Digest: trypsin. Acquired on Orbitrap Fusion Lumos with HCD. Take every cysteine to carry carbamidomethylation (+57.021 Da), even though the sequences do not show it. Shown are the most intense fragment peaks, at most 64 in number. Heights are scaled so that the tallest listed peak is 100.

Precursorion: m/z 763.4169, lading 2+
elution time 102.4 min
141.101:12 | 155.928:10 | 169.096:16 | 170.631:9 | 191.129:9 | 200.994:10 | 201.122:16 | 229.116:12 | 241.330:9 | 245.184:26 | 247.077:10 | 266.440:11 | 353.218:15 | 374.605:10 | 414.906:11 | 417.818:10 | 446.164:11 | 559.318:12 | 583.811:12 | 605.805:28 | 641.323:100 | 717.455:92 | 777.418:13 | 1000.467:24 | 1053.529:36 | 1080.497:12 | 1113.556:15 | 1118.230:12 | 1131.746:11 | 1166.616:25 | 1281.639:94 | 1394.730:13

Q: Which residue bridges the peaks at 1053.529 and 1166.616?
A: Delta = 113.087; match: leucine or isoleucine (L/I) (residue mass 113.084).

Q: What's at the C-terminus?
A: Leucine or isoleucine, i.e. L/I.

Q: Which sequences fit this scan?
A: APIASIHSFELDLL - 99%

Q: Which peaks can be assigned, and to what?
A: 141.10 (a2); 169.10 (b2); 201.12 (internal SI); 229.12 (internal LD); 245.18 (y2); 353.22 (b4); 583.81 (b11++); 641.32 (b12++); 777.42 (b8); 1053.53 (b10); 1166.62 (b11); 1281.64 (b12); 1394.73 (b13)

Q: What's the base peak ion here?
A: The ion observed at m/z 641.323 is b12++. It represents the first 12 residues (APIASIHSFELD), charge 2+.

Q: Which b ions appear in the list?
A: b2, b4, b8, b10, b11, b12 and b13.

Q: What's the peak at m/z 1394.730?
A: The peak at m/z 1394.730 belongs to b13, i.e. the first 13 residues (APIASIHSFELDL), charge 1+.